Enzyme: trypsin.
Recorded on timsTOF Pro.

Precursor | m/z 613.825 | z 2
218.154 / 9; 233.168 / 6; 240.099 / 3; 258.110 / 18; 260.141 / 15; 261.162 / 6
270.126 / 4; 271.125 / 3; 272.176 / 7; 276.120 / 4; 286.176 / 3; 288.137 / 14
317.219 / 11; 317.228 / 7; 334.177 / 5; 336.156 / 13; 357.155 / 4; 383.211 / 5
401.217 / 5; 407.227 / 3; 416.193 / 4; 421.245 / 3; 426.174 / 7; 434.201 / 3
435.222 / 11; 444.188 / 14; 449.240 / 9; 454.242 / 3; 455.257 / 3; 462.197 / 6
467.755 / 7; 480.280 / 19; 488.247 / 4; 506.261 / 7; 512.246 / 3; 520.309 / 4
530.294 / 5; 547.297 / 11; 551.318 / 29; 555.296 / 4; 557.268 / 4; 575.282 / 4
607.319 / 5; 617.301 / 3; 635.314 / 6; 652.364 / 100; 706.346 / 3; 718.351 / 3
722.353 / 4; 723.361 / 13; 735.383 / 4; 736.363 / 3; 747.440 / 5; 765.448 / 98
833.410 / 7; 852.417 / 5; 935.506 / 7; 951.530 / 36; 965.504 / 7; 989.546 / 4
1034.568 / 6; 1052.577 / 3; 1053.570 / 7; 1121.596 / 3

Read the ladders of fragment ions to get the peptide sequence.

The precursor's neutral mass is 1225.635 Da, given m/z 613.825 and charge 2+.

y ladder as read from the C-terminus, with water plus a proton (19.018) as the base:
y? 317.219: +298.201 = residues not identified by this step
y? 480.280: +163.061 = Y
y? 551.318: +71.038 = A
y? 652.364: +101.046 = T
y? 765.448: +113.084 = L/I
y? 951.530: +186.082 = W
y? 1052.577: +101.047 = T
Last y ion to MH+: 174.07 = tentatively S + S

b-ion series, N-terminus onward, starting at 1.007 (a proton):
b? 276.120: +275.113 = a gap that may be F + Q, or K + M(+15.99), or M(+15.99) + Q (this step gives no order)
b? 462.197: +186.077 = W
b? 575.282: +113.085 = L/I

Sequence with mass gaps: [174.07]TWLTAY[298.201]. Each L may be isoleucine.

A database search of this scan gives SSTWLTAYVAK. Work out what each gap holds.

Gap 174.07 -> SS (174.064)
Gap 298.201 -> VAK (298.200)
The whole peptide comes to 1225.634 Da, against 1225.635 measured.

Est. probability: 99%
Peak annotations: 258.110 (b3-H2O+), 276.120 (b3+), 286.176 (int LTA), 317.219 (y3+), 334.177 (int AYV), 336.156 (int TAY), 401.217 (int TWL), 434.201 (a4+), 435.222 (int TAYV), 444.188 (b4-H2O+), 449.240 (int LTAY), 462.197 (b4+), 467.755 (y8-NH3++), 480.280 (y4+), 488.247 (int STWL), 551.318 (y5+), 557.268 (b5-H2O+), 575.282 (b5+), 652.364 (y6+), 747.440 (y7-H2O+), 765.448 (y7+), 951.530 (y8+), 1034.568 (y9-H2O+), 1052.577 (y9+), 1121.596 (y10-H2O+)